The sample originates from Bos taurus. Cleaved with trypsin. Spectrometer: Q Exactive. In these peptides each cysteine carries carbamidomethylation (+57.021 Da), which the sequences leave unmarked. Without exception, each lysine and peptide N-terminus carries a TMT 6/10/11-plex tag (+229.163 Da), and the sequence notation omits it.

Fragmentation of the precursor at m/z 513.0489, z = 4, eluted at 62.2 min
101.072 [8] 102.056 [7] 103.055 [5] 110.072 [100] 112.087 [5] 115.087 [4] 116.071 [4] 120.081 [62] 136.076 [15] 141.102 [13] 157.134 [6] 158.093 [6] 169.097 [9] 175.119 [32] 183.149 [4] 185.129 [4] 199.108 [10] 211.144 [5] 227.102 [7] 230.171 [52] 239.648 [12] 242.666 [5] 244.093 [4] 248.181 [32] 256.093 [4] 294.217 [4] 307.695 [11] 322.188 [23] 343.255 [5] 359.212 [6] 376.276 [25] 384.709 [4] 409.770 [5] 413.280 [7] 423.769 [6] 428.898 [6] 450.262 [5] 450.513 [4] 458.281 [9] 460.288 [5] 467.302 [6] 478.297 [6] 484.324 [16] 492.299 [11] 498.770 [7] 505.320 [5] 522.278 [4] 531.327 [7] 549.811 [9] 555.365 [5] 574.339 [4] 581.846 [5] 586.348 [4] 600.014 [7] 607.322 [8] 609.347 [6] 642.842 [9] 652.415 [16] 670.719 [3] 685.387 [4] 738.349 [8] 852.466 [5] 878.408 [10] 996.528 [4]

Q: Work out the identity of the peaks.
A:
ion	m/z
y1 +R	175.119
y4 +PIV	484.324
y4^2+	242.666
y5 +A	555.365
y6 +P	652.415
b3^2+ +CKV	423.769
b4^2+ +H	492.299
b5^2+ +N(+0.98)	549.811
b7^2+ +EG	642.842
b7^3+	428.898
y1-NH3	158.093
y4-NH3	467.302
immonium E	102.056
immonium H	110.072
immonium R-NH3	112.087
cleaved tag	230.171

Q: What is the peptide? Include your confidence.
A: CKVHN(+0.98)EGLPAPIVR - secure, 98%